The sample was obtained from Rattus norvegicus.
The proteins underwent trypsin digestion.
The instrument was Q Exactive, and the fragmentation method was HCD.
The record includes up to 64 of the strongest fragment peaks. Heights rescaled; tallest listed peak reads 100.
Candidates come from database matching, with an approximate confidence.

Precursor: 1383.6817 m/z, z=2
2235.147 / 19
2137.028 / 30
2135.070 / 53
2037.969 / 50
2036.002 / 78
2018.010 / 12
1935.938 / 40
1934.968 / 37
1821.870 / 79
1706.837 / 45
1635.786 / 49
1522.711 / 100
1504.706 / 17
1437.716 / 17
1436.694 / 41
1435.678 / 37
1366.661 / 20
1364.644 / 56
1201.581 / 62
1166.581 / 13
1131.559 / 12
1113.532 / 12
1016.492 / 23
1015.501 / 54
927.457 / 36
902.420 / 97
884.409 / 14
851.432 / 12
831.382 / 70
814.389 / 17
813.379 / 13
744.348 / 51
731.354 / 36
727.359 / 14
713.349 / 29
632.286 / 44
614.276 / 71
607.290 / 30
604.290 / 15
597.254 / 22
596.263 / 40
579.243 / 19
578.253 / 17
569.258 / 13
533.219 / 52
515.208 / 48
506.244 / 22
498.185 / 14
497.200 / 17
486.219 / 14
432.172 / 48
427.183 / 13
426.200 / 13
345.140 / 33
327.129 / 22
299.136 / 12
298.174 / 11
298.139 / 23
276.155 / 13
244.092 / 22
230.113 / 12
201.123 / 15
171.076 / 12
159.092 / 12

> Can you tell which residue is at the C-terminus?
That is lysine (K).

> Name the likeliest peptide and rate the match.
* STQDTVVTLDALSAYWIASHTTEEK (firm)

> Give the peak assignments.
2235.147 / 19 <unassigned>
2137.028 / 30 <unassigned>
2135.070 / 53 <y19>
2037.969 / 50 <unassigned>
2036.002 / 78 <y18>
2018.010 / 12 <unassigned>
1935.938 / 40 <unassigned>
1934.968 / 37 <unassigned>
1821.870 / 79 <y16>
1706.837 / 45 <y15>
1635.786 / 49 <y14>
1522.711 / 100 <y13>
1504.706 / 17 <y13-H2O>
1437.716 / 17 <unassigned>
1436.694 / 41 <unassigned>
1435.678 / 37 <y12>
1366.661 / 20 <unassigned>
1364.644 / 56 <y11>
1201.581 / 62 <y10>
1166.581 / 13 <unassigned>
1131.559 / 12 <b11>
1113.532 / 12 <b11-H2O>
1016.492 / 23 <unassigned>
1015.501 / 54 <y9>
927.457 / 36 <unassigned>
902.420 / 97 <y8>
884.409 / 14 <y8-H2O>
851.432 / 12 <unassigned>
831.382 / 70 <y7>
814.389 / 17 <b8-H2O>
813.379 / 13 <y7-H2O>
744.348 / 51 <y6>
731.354 / 36 <b7>
727.359 / 14 <unassigned>
713.349 / 29 <b7-H2O>
632.286 / 44 <b6>
614.276 / 71 <b6-H2O>
607.290 / 30 <y5>
604.290 / 15 <a6>
597.254 / 22 <unassigned>
596.263 / 40 <unassigned>
579.243 / 19 <unassigned>
578.253 / 17 <unassigned>
569.258 / 13 <unassigned>
533.219 / 52 <b5>
515.208 / 48 <b5-H2O>
506.244 / 22 <y4>
498.185 / 14 <unassigned>
497.200 / 17 <unassigned>
486.219 / 14 <unassigned>
432.172 / 48 <b4>
427.183 / 13 <unassigned>
426.200 / 13 <unassigned>
345.140 / 33 <internal TQD>
327.129 / 22 <internal TQD-H2O>
299.136 / 12 <b3-H2O>
298.174 / 11 <unassigned>
298.139 / 23 <unassigned>
276.155 / 13 <y2>
244.092 / 22 <internal QD>
230.113 / 12 <internal TQ>
201.123 / 15 <internal TV>
171.076 / 12 <b2-H2O>
159.092 / 12 <W immonium>

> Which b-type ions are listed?
b4, b5, b6, b7 and b11.

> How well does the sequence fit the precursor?
A theoretical m/z of 1383.6771 puts the error at +3.4 ppm.